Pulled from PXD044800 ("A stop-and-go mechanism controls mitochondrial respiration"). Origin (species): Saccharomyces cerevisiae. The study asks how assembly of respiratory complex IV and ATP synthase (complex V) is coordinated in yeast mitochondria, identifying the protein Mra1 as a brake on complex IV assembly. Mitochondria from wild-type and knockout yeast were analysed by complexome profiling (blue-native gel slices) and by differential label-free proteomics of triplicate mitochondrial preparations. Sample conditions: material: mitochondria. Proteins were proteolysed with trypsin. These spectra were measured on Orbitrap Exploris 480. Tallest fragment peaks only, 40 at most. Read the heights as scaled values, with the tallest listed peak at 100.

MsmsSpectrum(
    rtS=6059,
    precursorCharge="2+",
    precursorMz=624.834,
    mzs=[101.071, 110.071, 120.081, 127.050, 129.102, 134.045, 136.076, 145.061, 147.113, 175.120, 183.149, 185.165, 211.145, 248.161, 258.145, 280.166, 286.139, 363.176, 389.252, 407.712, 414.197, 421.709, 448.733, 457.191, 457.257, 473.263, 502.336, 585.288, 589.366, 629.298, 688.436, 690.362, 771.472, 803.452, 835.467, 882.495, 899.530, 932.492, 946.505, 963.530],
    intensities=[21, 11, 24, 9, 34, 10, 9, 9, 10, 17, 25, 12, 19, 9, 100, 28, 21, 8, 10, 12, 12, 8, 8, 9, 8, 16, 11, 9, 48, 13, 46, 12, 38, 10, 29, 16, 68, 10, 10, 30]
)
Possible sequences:
- D[Carbamidomethyl]LQM[Oxidation]VSLTLR 40%
- [Carbamidomethyl]-DLQM[Oxidation]VSLTLR 30%
Observed mass: 1247.653 Da
Annotated peaks (best match):
| m/z | ion |
|---|---|
| 101.071 | imm(Q) |
| 145.061 | a1 |
| 175.120 | y1 |
| 258.145 | a2 |
| 286.139 | b2 |
| 389.252 | y3 |
| 414.197 | b3 |
| 473.263 | y8-H2O++ |
| 502.336 | y4 |
| 589.366 | y5 |
| 688.436 | y6 |
| 771.472 | y7-CH4SO |
| 835.467 | y7 |
| 899.530 | y8-CH4SO |
| 946.505 | y8-NH3 |
| 963.530 | y8 |